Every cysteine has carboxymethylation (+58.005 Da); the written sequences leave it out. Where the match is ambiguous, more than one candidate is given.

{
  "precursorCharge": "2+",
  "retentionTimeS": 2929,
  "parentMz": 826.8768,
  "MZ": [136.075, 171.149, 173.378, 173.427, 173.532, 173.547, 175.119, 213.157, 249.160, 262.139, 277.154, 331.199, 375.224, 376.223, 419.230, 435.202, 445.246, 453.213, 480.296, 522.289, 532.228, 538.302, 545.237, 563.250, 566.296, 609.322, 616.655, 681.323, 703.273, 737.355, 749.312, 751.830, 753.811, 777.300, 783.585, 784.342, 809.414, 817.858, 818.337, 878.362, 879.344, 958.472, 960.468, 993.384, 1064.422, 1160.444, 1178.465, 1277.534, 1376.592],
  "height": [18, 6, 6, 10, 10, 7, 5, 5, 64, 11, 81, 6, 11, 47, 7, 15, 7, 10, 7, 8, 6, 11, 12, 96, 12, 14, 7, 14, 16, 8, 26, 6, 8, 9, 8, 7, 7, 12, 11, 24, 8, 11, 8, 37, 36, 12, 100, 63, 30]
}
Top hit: YLVVNADEGEPGTCK
Estimated probability: 99%
Modifications: only the fixed ones
Chemical formula: C70H109N17O27S
Monoisotopic mass: 1651.7400 Da
Explained intensity: 67%
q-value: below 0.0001
Neutral mass: 1651.739 Da
Assigned peaks:
  136.075 Y immonium
  249.160 a2
  277.154 b2
  376.223 b3
  545.237 y5-H2O
  563.250 y5
  749.312 y7
  878.362 y8
  993.384 y9
  1064.422 y10
  1160.444 y11-H2O
  1178.465 y11
  1277.534 y12
  1376.592 y13

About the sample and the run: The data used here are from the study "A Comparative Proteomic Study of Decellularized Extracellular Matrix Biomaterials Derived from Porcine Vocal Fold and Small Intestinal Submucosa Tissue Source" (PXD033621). The analysed material came from Sus scrofa. Experimental condition: material: vocal fold; treatment: decellularized. Digestion: trypsin. Recorded on Orbitrap Fusion.